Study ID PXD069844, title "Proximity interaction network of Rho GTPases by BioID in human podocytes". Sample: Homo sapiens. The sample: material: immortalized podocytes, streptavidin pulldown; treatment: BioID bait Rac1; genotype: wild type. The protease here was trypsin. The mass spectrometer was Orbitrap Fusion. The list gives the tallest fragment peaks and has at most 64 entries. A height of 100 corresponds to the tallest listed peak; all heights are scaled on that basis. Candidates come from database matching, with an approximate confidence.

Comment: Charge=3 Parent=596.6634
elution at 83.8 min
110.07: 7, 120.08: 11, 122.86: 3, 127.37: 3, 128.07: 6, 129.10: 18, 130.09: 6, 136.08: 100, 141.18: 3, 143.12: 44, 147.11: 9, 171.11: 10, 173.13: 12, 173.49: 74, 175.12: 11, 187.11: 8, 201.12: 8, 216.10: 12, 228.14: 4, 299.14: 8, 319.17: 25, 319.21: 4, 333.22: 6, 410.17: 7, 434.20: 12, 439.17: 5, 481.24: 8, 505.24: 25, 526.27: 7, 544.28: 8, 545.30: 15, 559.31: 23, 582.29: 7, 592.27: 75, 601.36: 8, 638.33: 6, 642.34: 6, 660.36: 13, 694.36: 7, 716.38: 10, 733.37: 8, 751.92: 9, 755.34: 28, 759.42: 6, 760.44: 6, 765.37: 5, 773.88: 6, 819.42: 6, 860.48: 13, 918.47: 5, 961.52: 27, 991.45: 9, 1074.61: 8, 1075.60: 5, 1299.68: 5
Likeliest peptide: GISQTNLITTVTPEK(+58.01)K
How sure: 75%
Runners-up: -
Observed mass: 1786.968 Da
Explained peaks:
mz,ion
129.10,y1-H2O
130.09,y1-NH3
143.12,a2
147.11,y1
171.11,b2
333.22,y2
559.31,y4
642.34,y5-H2O
660.36,y5
759.42,y6
860.48,y7
961.52,y8
1074.61,y9